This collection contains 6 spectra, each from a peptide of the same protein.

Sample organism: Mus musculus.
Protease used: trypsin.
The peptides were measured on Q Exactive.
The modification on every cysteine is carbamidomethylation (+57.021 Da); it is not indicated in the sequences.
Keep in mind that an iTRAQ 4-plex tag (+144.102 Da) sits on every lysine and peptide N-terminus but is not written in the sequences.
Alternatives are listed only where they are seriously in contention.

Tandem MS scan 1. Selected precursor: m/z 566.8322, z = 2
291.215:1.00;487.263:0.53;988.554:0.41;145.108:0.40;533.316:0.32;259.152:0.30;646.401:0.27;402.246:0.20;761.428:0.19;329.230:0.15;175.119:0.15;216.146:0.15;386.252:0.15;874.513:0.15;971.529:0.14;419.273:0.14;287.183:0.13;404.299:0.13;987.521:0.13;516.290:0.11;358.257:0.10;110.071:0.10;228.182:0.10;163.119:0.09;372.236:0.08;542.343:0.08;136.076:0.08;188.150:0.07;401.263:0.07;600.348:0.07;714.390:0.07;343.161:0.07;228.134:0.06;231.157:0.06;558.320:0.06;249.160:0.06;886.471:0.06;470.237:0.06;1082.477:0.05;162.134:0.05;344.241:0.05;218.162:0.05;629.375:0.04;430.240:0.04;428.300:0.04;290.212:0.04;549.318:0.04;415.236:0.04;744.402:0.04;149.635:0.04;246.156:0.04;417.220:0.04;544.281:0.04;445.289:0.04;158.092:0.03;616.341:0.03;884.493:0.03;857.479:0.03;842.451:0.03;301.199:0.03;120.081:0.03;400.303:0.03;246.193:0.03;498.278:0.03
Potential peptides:
- NLDINQK	99%
Fragment ions:
mz,ion
145.11,whole tag
228.13,int(IN)
231.16,a1
259.15,b1
291.22,y1
343.16,int(DIN)
344.24,a2
372.24,b2
401.26,y2-H2O
402.25,y2-NH3
419.27,y2
470.24,b3-NH3
487.26,b3
516.29,y3-NH3
533.32,y3
558.32,precursor-NH3²⁺
600.35,b4
629.38,y4-NH3
646.40,y4
714.39,b5
744.40,y5-NH3
761.43,y5
842.45,b6
857.48,y6-NH3
874.51,y6

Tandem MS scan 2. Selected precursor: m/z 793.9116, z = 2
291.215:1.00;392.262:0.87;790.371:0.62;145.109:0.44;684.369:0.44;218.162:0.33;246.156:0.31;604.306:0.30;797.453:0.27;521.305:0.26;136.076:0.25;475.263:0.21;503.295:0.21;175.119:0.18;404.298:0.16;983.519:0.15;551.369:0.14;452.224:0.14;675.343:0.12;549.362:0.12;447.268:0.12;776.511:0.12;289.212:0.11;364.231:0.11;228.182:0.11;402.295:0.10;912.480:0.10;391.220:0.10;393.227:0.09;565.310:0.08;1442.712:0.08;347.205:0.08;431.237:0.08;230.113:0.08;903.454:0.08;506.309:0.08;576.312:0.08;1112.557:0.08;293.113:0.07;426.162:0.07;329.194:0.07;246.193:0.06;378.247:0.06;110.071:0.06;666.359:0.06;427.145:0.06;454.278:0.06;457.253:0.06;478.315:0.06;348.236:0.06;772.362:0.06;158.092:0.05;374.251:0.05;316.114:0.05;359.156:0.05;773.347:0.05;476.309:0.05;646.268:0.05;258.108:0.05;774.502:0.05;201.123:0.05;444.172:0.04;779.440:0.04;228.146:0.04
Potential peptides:
- TTQEADIYETK	99%
Fragment ions:
mz,ion
136.08,Imm-Y
145.11,whole tag
218.16,a1
230.11,int(TQ)
246.16,b1
258.11,int(QE)
291.22,y1
293.11,int(YE)
316.11,int(EAD)
329.19,b2-H2O
347.21,b2
359.16,int(TQE)
374.25,y2-H2O
392.26,y2
444.17,int(QEAD)
447.27,a3
457.25,b3-H2O
475.26,b3
503.30,y3-H2O
521.31,y3
576.31,a4
604.31,b4
666.36,y4-H2O
675.34,b5
684.37,y4
772.36,b6-H2O
773.35,b6-NH3
779.44,y5-H2O
790.37,b6
797.45,y5
903.45,b7
912.48,y6
983.52,y7
1112.56,y8

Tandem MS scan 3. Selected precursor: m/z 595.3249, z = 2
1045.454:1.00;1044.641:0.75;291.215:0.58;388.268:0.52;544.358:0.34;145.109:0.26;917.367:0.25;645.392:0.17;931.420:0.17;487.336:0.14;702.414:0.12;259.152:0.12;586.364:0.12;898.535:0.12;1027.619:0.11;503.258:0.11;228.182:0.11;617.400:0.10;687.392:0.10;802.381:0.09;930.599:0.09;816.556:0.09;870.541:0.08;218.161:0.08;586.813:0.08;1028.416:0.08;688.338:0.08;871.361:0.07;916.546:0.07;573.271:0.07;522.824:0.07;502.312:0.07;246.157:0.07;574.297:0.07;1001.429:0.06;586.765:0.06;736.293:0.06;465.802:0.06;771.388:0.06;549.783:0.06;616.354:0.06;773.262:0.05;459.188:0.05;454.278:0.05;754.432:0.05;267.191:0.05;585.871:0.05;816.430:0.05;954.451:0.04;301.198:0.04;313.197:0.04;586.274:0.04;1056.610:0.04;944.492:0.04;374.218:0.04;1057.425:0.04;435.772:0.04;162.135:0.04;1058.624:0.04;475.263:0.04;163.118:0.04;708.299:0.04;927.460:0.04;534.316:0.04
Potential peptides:
- TQEANNPK	99%
Fragment ions:
mz,ion
145.11,whole tag
218.16,a1
246.16,b1
291.22,y1
374.22,b2
388.27,y2
475.26,a3
502.31,y3
503.26,b3
574.30,b4
586.81,precursor-NH3²⁺
616.35,y4
687.39,y5
688.34,b5
802.38,b6
816.43,y6
927.46,y7-NH3
944.49,y7

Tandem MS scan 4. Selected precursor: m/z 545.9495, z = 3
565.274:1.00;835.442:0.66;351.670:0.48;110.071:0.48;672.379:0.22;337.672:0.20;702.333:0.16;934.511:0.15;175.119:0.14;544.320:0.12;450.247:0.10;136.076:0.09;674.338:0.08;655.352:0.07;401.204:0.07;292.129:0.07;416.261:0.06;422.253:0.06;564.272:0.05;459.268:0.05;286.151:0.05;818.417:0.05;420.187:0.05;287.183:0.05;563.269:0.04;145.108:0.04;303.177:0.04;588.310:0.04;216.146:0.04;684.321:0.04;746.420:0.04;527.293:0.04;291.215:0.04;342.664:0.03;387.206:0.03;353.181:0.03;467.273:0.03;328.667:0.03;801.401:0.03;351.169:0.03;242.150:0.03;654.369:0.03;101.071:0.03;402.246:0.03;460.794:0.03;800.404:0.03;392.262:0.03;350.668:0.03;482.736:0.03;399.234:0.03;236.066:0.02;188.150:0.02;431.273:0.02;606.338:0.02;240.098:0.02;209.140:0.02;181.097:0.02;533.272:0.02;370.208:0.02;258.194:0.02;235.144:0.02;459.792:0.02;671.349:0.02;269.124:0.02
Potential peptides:
- AAYDHVYQQLQR	99%
Fragment ions:
mz,ion
101.07,Imm-Q
110.07,Imm-H
136.08,Imm-Y
145.11,whole tag
175.12,y1
188.15,a1
216.15,b1
242.15,int(QL)
286.15,y2-NH3
287.18,b2
292.13,int(YQ)
303.18,y2
342.66,b5-H2O²⁺
351.67,b5²⁺
370.21,int(QQL)
399.23,y3-NH3
401.20,b6²⁺
416.26,y3
420.19,int(YQQ)
422.25,a3
450.25,b3
482.74,b7²⁺
527.29,y4-NH3
533.27,int(YQQL)
544.32,y4
565.27,b4
655.35,y5-NH3
672.38,y5
674.34,a5
684.32,b5-H2O
702.33,b5
801.40,b6
818.42,y6-NH3
835.44,y6
934.51,y7

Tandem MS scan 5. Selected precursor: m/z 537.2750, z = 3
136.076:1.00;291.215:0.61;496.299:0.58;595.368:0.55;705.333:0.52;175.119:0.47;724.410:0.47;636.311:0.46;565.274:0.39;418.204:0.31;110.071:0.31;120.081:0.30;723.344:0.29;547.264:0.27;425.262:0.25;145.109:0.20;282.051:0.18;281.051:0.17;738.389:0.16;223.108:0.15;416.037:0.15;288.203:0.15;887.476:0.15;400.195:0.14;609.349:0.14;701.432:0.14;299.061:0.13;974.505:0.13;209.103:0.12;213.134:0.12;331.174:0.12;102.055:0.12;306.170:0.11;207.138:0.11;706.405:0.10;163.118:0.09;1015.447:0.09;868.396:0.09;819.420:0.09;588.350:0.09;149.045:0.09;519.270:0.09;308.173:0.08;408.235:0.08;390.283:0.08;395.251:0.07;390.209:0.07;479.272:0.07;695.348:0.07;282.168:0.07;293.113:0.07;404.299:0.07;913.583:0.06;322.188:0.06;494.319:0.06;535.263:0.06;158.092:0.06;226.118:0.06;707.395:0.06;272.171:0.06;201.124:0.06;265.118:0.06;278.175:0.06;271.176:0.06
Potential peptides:
- GESFASYEVAHLR	99%
Fragment ions:
mz,ion
102.06,Imm-E
110.07,Imm-H
120.08,Imm-F
136.08,Imm-Y
145.11,whole tag
158.09,y1-NH3
175.12,y1
209.10,int(AH)
213.13,y3²⁺
265.12,int(YE-CO)
271.18,y2-NH3
288.20,y2
293.11,int(YE)
308.17,int(VAH)
322.19,int(AHL)
331.17,b2
390.21,a3
400.20,b3-H2O
408.24,y3-NH3
418.20,b3
425.26,y3
479.27,y4-NH3
496.30,y4
547.26,b4-H2O
565.27,b4
595.37,y5
636.31,b5
695.35,a6
705.33,b6-H2O
706.41,y6-H2O
723.34,b6
724.41,y6
868.40,b7-H2O
887.48,y7
974.51,y8
1015.45,b8

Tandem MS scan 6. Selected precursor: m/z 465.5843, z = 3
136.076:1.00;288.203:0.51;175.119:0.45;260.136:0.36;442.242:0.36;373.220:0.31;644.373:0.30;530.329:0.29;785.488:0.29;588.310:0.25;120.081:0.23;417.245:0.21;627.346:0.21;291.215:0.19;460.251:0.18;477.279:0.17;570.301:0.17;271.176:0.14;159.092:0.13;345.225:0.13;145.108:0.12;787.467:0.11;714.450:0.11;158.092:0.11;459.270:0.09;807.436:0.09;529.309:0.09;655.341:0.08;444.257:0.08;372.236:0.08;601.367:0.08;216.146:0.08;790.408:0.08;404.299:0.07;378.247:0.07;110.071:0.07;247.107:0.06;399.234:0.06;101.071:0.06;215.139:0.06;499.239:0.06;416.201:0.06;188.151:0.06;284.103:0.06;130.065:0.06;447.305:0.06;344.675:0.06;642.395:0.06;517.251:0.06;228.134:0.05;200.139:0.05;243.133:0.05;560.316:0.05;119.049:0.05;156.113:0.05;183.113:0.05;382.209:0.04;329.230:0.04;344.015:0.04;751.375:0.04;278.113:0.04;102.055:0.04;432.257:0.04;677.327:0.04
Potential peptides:
- DISQYNLEIR	99%
Fragment ions:
mz,ion
101.07,Imm-Q
102.06,Imm-E
136.08,Imm-Y
145.11,whole tag
158.09,y1-NH3
175.12,y1
200.14,int(NL-CO)
215.14,int(LE-CO)
228.13,int(NL)
243.13,int(LE)
260.14,b1
271.18,y2-NH3
278.11,int(YN)
288.20,y2
345.23,a2
373.22,b2
399.23,y3-H2O
417.25,y3
432.26,a3
442.24,b3-H2O
460.25,b3
530.33,y4
560.32,a4
570.30,b4-H2O
588.31,b4
627.35,y5-NH3
644.37,y5
751.38,b5
790.41,y6-NH3
807.44,y6

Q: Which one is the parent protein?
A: Coiled-coil domain-containing protein 63 (Ccdc63, Q8CDV6).

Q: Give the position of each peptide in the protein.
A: NLDINQK (82-88), TQEANNPK (138-145), AAYDHVYQQLQR (187-198), DISQYNLEIR (238-247), GESFASYEVAHLR (294-306), TTQEADIYETK (386-396).

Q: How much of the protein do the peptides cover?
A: 61 out of 558 residues (11%).